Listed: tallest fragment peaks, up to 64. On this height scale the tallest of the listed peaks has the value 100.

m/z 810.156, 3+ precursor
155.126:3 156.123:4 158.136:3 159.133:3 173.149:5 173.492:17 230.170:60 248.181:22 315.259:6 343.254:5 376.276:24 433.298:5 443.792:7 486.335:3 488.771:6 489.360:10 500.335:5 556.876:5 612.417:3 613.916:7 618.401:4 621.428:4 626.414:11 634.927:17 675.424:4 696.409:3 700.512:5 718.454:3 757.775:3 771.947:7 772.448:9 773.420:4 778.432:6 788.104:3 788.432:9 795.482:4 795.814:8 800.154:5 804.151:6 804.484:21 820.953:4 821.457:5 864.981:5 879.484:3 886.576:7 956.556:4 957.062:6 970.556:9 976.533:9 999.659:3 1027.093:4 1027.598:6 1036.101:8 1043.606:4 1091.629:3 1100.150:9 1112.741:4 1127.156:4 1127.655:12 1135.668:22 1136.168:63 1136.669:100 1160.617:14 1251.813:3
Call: (tmt)-LK(tmt)GELLRPSPTC(cam)EIK(tmt) (prob. 0.99)
Theoretical neutral mass: 2427.4492 Da; Backbone bonds with an ion: 12 of 14; Measured neutral mass: 2427.446 Da
Peak assignments:
ion	m/z
whole tag	230.170
a1	315.259
b1	343.254
y1	376.276
b4(2+)	443.792
y6(2+)	488.771
y2	489.360
b5(2+)	500.335
b6(2+)	556.876
y3	618.401
b7-NH3(2+)	626.414
b7(2+)	634.927
b2	700.512
b9-NH3(2+)	718.454
y11(2+)	771.947
y11(2+) 13C	772.448
y4	778.432
precursor-H2O(3+)	804.151
precursor-NH3(3+)	804.484
y13(2+)	864.981
y5	879.484
b4	886.576
b13(2+)	970.556
y6	976.533
b5	999.659
b14(2+)	1027.093
b14(2+) 13C	1027.598
y14(2+)	1043.606
b6	1112.741
y8	1160.617
b7-NH3	1251.813

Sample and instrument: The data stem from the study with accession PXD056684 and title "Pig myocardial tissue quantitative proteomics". Derived from Sus scrofa domesticus. Digestion protease: trypsin. Measured on Orbitrap Fusion (HCD).